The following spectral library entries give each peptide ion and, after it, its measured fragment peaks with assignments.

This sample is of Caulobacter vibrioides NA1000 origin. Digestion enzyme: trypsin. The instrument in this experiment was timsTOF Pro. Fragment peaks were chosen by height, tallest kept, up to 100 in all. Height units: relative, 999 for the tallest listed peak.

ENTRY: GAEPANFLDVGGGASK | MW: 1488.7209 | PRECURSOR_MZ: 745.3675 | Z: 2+
# ProductMz  Abund  ion
209.090  10  int(EP-H2O)
227.104  17  int(EP)
234.147  14  y2
258.108  22  b3
283.136  36
337.149  11  b4-H2O
372.151  11
402.214  26  y9 2+
419.227  32  y5
430.206  21  int(PANF)
476.246  146  y6
495.215  19
499.230  10
505.207  13
516.288  12
518.259  10
523.208  25
523.219  22  b6-NH3
540.241  71  b6
542.287  26
575.316  135  y7
612.320  16
642.290  27
659.319  21  a7
670.282  23  b7-NH3
687.311  47  b7
690.344  136  y8
722.351  19
727.786  15
757.364  14
784.367  13
800.396  32  b8
803.425  152  y9
950.492  117  y10
1014.490  12  b10
1041.521  23
1041.547  21
1064.537  92  y11
1068.539  12
1075.515  10
1135.579  48  y12
1140.619  12
1146.537  16
1214.600  62
1232.628  999  y13
1233.599  10
1253.690  28
1343.663  25  y14-H2O
1361.672  52  y14
1471.709  59
1490.730  58
Estimated probability: 0.99

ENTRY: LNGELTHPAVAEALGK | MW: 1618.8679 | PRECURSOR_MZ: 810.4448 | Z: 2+
# ProductMz  Abund  ion
285.152  10  b3
301.113  16  int(NGE)
317.216  24  y3
369.178  14
385.205  12  int(AEAL)
388.253  29  y4
414.197  39  b4
480.208  12
517.297  15  y5
527.283  19  b5
588.338  32  y6
592.297  10
610.316  18  b6-H2O
611.299  15  b6-NH3
628.330  26  b6
652.369  11
687.405  16  y7
696.875  27  y14 2+
737.393  53  b15 2+
747.380  23  b7-H2O
758.431  10  y8
765.388  84  b7
855.494  166  y9
992.553  50  y10
1032.544  13  b10
1093.601  18  y11
1206.683  29  y12
1232.626  19  b12
1303.674  41  b13
1392.748  57  y14
1506.795  45  y15
1516.764  31
1583.841  14
1601.860  69
1619.875  999  precursor
Estimated probability: 0.99

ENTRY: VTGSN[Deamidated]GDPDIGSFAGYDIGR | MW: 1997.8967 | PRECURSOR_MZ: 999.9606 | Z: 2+
# ProductMz  Abund  ion
232.140  26  y2
244.106  51
288.079  68
355.161  77
398.209  23
400.139  49
407.186  50
412.151  67
419.151  55
419.167  45
435.198  59
438.202  46
444.216  64
448.220  55
460.246  95  y4
460.266  30
462.262  52
484.244  51
493.202  27
498.219  58
515.176  65
517.234  20  b6
521.243  51
533.178  81
547.281  19
556.256  67
562.132  45
584.273  30
585.261  65
618.301  45
624.329  43
632.250  402  b7
633.275  19
659.333  18
669.350  37
680.341  239  y6
681.321  56
687.349  41
687.826  24
696.351  76
697.366  70
698.357  63
725.380  43
729.309  40  b8
739.304  63
751.381  175  y7
752.369  52
761.361  51  y15-H2O 2+
764.243  58
769.523  52
770.353  74  y15 2+
780.350  43
800.303  40
803.343  47
818.364  61
827.372  49
831.801  63
844.328  106  b9
848.370  43
855.405  46
855.428  48
859.351  58
870.271  35
872.394  113
898.451  38  y8
899.434  30
929.420  25  a10
939.425  20
957.416  29  b10
966.941  51
985.475  37  y9
990.971  61
991.430  60  precursor-NH3 2+
1001.944  220
1002.465  53
1003.538  20
1003.899  25
1005.470  89
1042.499  267  y10
1044.523  34
1103.446  46
1108.549  24
1138.593  41
1139.614  47
1148.500  24
1248.519  43  b13
1281.570  44
1286.620  31
1308.508  34
1313.622  27
1319.587  55  b14
1361.634  53
1365.704  32
1368.644  32
1424.686  86
1491.629  45
1559.727  41
1798.788  338  y18
1996.992  376
2000.914  999
Estimated probability: 0.95

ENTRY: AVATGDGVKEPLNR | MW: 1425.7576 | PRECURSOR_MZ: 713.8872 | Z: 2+
# ProductMz  Abund  ion
242.148  27  b3
343.194  17  b4
345.141  22  int(ATGD)
483.216  12
497.237  10  b6-H2O
499.299  163  y4
572.269  23  b7
584.818  11
594.822  23
600.298  11
611.318  11  y5-NH3
619.823  27  y12-H2O 2+
628.336  127  y5
671.339  34  b8
696.372  11
756.436  89  y6
759.377  11
762.923  11
855.504  21  y7
895.513  12  y8-NH3
912.527  101  y8
928.475  21  b10
1027.555  41  y9
1028.489  20
1028.541  22
1084.571  20  y10
1085.581  36
1185.626  130  y11
1186.607  14
1256.660  206  y12
1355.740  24  y13
1382.741  21
1408.748  60
1426.766  999  precursor
Estimated probability: 0.99